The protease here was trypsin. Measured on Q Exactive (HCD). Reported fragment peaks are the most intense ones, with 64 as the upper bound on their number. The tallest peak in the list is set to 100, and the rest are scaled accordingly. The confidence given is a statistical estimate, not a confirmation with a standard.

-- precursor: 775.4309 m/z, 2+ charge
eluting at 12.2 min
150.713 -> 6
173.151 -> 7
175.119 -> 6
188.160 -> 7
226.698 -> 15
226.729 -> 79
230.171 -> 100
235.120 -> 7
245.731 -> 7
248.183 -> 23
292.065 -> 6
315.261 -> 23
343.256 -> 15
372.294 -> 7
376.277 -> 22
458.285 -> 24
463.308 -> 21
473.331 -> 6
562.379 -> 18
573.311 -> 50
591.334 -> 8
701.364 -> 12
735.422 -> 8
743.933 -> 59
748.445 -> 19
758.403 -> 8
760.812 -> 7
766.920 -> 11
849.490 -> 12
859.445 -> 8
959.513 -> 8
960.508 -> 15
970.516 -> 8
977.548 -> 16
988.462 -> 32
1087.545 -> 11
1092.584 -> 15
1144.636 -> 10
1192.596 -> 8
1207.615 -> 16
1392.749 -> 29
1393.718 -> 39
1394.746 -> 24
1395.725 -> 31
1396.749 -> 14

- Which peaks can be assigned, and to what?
  - 376.277: y1 +K(+229.16)
- 463.308: y2 +S
- 562.379: y3 +V
- 748.445: y5 +GE
- 849.490: y6 +T
- 977.548: y7 +Q
- 1092.584: y8 +D
- 1207.615: y9 +D
- 343.256: b1 +(+229.16)-I
- 458.285: b2 +D
- 573.311: b3 +D
- 701.364: b4 +Q
- 859.445: b6 +TG
- 988.462: b7 +E
- 1087.545: b8 +V
- 960.508: y7-NH3
- 315.261: a1
- 766.920: p-NH3++
- 230.171: cleaved tag

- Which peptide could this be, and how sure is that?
  #1 (+229.16)-IDDQTGEVSK(+229.16), 99%

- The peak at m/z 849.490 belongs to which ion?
  The peak at m/z 849.490 comes from y6, that is, the last 6 residues (TGEVSK), charge 1+.

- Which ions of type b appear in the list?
  b1, b2, b3, b4, b6, b7 and b8.

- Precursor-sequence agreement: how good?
  Theory gives m/z 775.4273; the error is then +4.6 ppm.